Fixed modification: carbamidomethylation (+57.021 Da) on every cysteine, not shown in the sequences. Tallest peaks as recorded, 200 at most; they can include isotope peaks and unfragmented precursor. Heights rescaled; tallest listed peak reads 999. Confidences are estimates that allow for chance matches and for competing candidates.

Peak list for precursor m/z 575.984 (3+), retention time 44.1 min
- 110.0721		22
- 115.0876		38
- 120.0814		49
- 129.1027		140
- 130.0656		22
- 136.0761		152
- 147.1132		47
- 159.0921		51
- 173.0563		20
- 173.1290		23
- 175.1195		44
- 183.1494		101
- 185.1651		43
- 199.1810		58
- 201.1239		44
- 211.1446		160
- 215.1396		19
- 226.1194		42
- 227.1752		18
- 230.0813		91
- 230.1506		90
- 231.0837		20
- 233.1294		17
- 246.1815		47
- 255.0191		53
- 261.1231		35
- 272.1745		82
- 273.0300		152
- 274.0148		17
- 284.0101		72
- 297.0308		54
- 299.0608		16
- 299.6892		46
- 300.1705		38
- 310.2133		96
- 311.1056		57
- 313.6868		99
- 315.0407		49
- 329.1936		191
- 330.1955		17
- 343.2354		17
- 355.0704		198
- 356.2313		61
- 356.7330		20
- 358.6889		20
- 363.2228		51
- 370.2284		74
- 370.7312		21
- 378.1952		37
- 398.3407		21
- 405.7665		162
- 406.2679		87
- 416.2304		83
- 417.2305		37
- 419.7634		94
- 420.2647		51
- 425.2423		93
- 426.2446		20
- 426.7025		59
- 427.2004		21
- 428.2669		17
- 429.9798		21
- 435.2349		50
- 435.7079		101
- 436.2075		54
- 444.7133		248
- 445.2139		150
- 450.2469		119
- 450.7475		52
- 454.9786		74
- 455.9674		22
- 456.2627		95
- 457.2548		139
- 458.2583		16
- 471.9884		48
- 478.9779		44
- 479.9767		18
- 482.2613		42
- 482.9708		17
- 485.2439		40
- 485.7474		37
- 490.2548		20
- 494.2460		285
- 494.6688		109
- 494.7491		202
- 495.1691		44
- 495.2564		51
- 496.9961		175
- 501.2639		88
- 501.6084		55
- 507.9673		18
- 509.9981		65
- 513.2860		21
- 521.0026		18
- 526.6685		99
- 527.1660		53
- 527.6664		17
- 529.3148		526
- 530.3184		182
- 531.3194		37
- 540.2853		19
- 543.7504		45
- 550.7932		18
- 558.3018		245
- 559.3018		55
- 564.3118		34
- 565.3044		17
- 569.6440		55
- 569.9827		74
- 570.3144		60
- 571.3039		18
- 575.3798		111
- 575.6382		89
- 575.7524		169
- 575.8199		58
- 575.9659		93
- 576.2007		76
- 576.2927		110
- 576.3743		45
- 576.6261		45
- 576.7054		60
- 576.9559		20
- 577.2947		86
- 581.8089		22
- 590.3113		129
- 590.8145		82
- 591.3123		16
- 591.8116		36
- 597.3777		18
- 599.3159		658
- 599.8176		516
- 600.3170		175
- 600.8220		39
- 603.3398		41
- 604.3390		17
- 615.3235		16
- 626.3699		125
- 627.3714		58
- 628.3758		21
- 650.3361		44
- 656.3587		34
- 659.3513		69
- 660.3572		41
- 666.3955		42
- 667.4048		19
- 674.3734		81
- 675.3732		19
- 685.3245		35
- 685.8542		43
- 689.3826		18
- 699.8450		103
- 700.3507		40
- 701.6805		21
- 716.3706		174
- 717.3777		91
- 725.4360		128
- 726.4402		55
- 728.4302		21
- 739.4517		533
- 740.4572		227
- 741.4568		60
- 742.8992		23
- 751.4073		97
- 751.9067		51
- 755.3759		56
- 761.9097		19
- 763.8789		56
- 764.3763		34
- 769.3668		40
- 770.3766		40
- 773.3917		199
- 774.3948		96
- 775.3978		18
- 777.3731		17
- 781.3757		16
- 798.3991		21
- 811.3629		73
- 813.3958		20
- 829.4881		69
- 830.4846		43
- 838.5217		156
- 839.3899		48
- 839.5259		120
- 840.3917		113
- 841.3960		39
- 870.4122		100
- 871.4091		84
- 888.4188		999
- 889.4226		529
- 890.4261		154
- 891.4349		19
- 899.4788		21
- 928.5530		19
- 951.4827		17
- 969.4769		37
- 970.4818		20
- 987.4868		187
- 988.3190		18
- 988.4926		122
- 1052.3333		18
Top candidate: TKWIPLVN(deam)GGTTQGPR
Assignment confidence: 99%
Modified residues: deamidation on N8
Molecular formula: C77H124N22O23
Calculated mass: 1724.9210 Da
Matched intensity: 61%
Cleavages seen: 14 of 15
Source protein: Mitochondrial Rho GTPase 2 (RHOT2, Q8IXI1)
Location: 95-110
Precursor neutral mass: 1724.930 Da
Matched peaks: {"159.0921": "immonium W", "173.0563": "internal N(deam)G", "175.1195": "y1+", "183.1494": "internal IP-CO", "211.1446": "internal IP", "230.1506": "b2+", "272.1745": "y2+", "300.1705": "internal WI", "310.2133": "internal PLV", "313.6868": "b5++", "329.1936": "y3+", "330.1955": "y3+ 13C", "358.6889": "y7++", "370.2284": "b6++", "370.7312": "b6++ 13C", "378.1952": "y8-H2O++", "416.2304": "b3+", "417.2305": "b3+ 13C", "419.7634": "b7++", "420.2647": "b7++ 13C", "425.2423": "internal PLVN(deam)", "426.2446": "internal PLVN(deam) 13C", "428.2669": "internal KWI", "435.7079": "y9-H2O++", "436.2075": "y9-H2O++ 13C", "444.7133": "y9++", "445.2139": "y9++ 13C", "457.2548": "y4+", "458.2583": "y4+ 13C", "482.2613": "internal PLVN(deam)G", "485.2439": "y10-H2O++", "485.7474": "y10-H2O++ 13C", "494.2460": "y10++", "494.7491": "y10++ 13C", "529.3148": "b4+", "530.3184": "b4+ 13C", "531.3194": "b4+ 13C2", "540.2853": "y5-H2O+", "550.7932": "y11++", "558.3018": "y5+", "559.3018": "y5+ 13C", "569.9827": "precursor-H2O+++", "570.3144": "precursor-H2O+++ 13C", "590.3113": "y12-H2O++", "590.8145": "y12-H2O++ 13C", "591.3123": "y12-H2O++ 13C2", "599.3159": "y12++", "599.8176": "y12++ 13C", "600.3170": "y12++ 13C2", "600.8220": "y12++ 13C3", "626.3699": "b5+", "627.3714": "b5+ 13C", "628.3758": "b5+ 13C2", "659.3513": "y6+", "660.3572": "y6+ 13C", "716.3706": "y7+", "717.3777": "y7+ 13C", "739.4517": "b6+", "740.4572": "b6+ 13C", "741.4568": "b6+ 13C2", "755.3759": "y8-H2O+", "773.3917": "y8+", "774.3948": "y8+ 13C", "775.3978": "y8+ 13C2", "838.5217": "b7+", "839.5259": "b7+ 13C", "870.4122": "y9-H2O+", "871.4091": "y9-H2O+ 13C", "888.4188": "y9+", "889.4226": "y9+ 13C", "890.4261": "y9+ 13C2", "891.4349": "y9+ 13C3", "969.4769": "y10-H2O+", "970.4818": "y10-H2O+ 13C", "987.4868": "y10+", "988.4926": "y10+ 13C"}

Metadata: The sample under study is from Homo sapiens. Protein digestion was performed with trypsin. Tandem mass spectra were obtained by HCD.